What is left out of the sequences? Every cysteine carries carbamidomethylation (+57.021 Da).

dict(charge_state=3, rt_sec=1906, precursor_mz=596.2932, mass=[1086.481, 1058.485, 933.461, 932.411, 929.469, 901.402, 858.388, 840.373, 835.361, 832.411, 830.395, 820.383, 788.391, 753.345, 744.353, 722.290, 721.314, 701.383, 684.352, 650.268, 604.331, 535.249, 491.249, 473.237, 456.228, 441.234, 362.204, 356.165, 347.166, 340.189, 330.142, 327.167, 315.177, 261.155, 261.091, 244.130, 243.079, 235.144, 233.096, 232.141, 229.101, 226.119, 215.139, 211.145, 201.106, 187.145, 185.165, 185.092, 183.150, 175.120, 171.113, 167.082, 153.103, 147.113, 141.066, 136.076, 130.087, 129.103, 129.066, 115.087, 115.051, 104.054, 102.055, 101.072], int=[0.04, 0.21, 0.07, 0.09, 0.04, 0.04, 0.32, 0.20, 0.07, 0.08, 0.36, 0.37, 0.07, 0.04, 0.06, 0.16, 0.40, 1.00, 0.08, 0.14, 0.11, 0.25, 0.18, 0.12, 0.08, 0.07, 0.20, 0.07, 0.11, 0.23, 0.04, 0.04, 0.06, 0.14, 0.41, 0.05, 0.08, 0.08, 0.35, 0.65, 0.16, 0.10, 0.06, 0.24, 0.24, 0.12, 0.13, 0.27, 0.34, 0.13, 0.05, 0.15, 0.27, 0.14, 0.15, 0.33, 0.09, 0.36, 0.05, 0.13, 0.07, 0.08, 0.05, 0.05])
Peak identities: 147.113 [y1+ +K], 261.155 [y2+ +N], 362.204 [y3+ +T], 491.249 [y4+ +E], 604.331 [y5+ +L], 701.383 [y6+ +P], 832.411 [y7+ +M], 929.469 [y8+ +P], 115.051 [b2+ +GG], 456.228 [b6+], 858.388 [b10+], 1086.481 [b12+ +PM], 129.103 [y1-H2O+], 130.087 [y1-NH3+], 244.130 [y2-NH3+], 473.237 [y4-H2O+], 684.352 [y6-NH3+], 753.345 [b9-H2O+], 840.373 [b10-H2O+], 830.395 [a10+], 1058.485 [a12+], 340.189 [internal-PLE], 441.234 [internal-PLET], 102.055 [imm(E)], 104.054 [imm(M)]
Possible peptides:
- GGAGGRPMSSPMPLETNK | confident, 99%
Modified residues: none
Chemical formula: C73H123N23O25S2
Calculated monoisotopic mass: 1785.8502 Da
Mass error: +4.2 ppm
Explained intensity: 40%
Apparently also in the isolation window: EMIVADSTDGR (2+), giving 175.120 [y1+], 232.141 [y2+], 261.091 [b2+], 347.166 [y3+], 535.249 [y5+], 721.314 [y7+], 820.383 [y8+], 933.461 [y9+]

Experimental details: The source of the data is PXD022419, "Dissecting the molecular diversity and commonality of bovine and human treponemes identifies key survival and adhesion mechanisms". Sample conditions: material: cell pellet. The enzyme used for digestion was trypsin. The peptides were measured on Q Exactive.